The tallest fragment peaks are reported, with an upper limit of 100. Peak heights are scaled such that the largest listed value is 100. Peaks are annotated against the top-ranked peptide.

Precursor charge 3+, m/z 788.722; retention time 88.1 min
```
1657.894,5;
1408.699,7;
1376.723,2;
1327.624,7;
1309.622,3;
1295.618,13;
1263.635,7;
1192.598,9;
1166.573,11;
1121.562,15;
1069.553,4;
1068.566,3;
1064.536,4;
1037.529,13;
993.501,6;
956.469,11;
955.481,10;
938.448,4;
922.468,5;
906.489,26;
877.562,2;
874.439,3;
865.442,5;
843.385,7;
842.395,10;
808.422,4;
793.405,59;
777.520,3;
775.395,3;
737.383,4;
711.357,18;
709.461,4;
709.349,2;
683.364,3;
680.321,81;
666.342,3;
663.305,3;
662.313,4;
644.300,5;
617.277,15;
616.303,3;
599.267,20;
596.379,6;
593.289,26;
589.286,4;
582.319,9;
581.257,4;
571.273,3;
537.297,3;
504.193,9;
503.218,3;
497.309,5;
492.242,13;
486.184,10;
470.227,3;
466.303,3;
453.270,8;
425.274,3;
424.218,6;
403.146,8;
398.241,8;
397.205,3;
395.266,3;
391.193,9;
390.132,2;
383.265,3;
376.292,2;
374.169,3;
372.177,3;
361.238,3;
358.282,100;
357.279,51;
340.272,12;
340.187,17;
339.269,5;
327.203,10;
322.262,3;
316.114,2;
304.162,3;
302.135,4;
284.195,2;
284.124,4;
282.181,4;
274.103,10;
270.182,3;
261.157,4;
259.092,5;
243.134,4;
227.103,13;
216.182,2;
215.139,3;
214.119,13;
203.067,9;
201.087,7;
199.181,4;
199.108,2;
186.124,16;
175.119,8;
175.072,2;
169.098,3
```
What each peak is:
680.321,y6
793.405,y7
906.489,y8
593.289,y5
599.267,b6-18
711.357,int PEIIEE
340.187,int LPE
617.277,b6
227.103,int PE
1037.529,y9
1295.618,y11
492.242,y4
1166.573,y10
274.103,b3
486.184,b5-18
391.193,y3
203.067,b2
582.319,int PEIIE
504.193,b5
453.270,int LPEI
403.146,b4
175.119,y1
1408.699,y12
1327.624,b12
201.087,int AE
922.468,y16-17^2
259.092,int EE
865.442,y15-18^2
662.313,y6-18
243.134,int EI
284.124,int AET-18
302.135,int AET
938.448,b9-18
589.286,a6
215.139,int TL
1309.622,b12-18
775.395,y7-18
304.162,y2
372.177,int IEE
874.439,y15^2
397.205,y7^2
503.218,int IEEM
663.305,y6-18 13C
374.169,y3-17
390.132,int EEM
175.072,a2
316.114,int DAE
199.108,int PE-28
Candidate sequences:
#1 SDAETLPEIIEEMLISTTSER | very strong
Molecular formula: C99H166N24O40S
Theoretical neutral mass: 2363.1414 Da
Bonds covered: 17 of 20
Organism: Photorhabdus laumondii
Observed mass: 2363.144 Da
Residues the ladder does not order: S1-D2, P7-I9

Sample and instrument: The sample under study is from Photorhabdus laumondii. Digestion was done with trypsin. Source instrument: Q Exactive.